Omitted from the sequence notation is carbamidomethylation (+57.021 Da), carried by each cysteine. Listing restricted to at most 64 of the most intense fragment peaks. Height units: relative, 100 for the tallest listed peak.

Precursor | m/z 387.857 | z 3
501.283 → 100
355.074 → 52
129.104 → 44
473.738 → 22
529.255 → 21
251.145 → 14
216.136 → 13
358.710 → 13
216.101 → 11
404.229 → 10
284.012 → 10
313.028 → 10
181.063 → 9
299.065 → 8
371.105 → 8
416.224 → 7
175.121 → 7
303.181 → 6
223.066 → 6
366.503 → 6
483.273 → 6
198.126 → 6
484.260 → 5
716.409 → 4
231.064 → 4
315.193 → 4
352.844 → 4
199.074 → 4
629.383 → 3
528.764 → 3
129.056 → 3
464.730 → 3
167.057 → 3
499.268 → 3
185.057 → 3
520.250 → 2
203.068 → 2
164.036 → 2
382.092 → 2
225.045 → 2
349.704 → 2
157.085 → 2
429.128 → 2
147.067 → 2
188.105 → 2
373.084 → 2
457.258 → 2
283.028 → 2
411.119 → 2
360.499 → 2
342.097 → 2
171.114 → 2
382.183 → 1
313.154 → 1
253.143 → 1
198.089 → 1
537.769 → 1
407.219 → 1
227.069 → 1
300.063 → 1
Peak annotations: 175.121: y(1); 303.181: y(2); 404.229: y(3); 501.283: y(4); 251.145: y(4)^2; 629.383: y(5); 315.193: y(5)^2; 716.409: y(6); 358.710: y(6)^2; 416.224: y(7)^2; 473.738: y(8)^2; 537.769: y(9)^2; 216.101: b(2); 483.273: y(4)-H2O; 484.260: y(4)-NH3; 349.704: y(6)-H2O^2; 407.219: y(7)-H2O^2; 464.730: y(8)-H2O^2; 528.764: y(9)-H2O^2; 529.255: y(9)-NH3^2; 198.089: b(2)-H2O; 199.074: b(2)-NH3; 429.128: b(4)-NH3; 188.105: a(2); 382.183: parent-NH3^3; 185.057: int(DS-H2O); 198.126: int(SK-H2O); 203.068: int(DS); 216.136: int(SK); 231.064: int(DD)
Best match: SQDDSKPTQR
How sure: 0.99
Alternative assignments: none
Modifications: none
Bond coverage: 9 of 9
Organism: Homo sapiens
Precursor neutral mass: 1160.549 Da
Order not shown by the fragments: none

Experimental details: The sample was prepared from Homo sapiens. Tandem mass spectra were obtained by HCD.